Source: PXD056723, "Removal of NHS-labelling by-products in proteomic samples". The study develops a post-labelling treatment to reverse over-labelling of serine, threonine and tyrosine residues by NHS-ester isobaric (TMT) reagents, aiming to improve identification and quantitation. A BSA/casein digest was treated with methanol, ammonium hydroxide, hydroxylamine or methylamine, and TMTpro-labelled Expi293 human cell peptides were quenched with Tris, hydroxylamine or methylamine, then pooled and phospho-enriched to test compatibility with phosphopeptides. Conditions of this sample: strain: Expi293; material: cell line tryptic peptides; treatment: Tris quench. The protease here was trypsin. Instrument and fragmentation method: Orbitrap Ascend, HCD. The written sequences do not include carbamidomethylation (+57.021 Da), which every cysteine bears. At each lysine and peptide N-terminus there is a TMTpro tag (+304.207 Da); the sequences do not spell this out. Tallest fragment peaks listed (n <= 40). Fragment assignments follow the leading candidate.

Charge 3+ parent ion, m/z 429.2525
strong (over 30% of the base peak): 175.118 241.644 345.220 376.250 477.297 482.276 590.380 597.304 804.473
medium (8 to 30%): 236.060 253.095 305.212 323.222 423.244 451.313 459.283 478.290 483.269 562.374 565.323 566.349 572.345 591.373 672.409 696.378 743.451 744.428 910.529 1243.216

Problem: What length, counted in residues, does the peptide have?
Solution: It contains 9 residues.

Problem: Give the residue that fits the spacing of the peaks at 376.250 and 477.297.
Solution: The step is 101.047; threonine (T) has residue mass 101.048 and matches it.

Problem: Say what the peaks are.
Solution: 482.276 is y(4), 590.380 is b(3), 477.297 is b(2), 597.304 is y(5), 345.220 is y(3), 241.644 is y(4)^2+, 804.473 is b(5), 175.118 is y(1), 376.250 is b(1), 423.244 is precursor-H2O^3+, 696.378 is y(6), 459.283 is b(2)-H2O, 305.212 is intact tag

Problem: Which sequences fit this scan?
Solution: {"ATLVDHGIR": "99%"}

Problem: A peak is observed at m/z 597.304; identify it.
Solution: At m/z 597.304: y(5), corresponding to the last 5 residues (DHGIR), charge 1+.

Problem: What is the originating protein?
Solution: Acetyl-CoA carboxylase 1 (ACACA, Q13085, Homo sapiens), residues 1317 to 1325.

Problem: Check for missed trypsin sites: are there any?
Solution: Count: 0.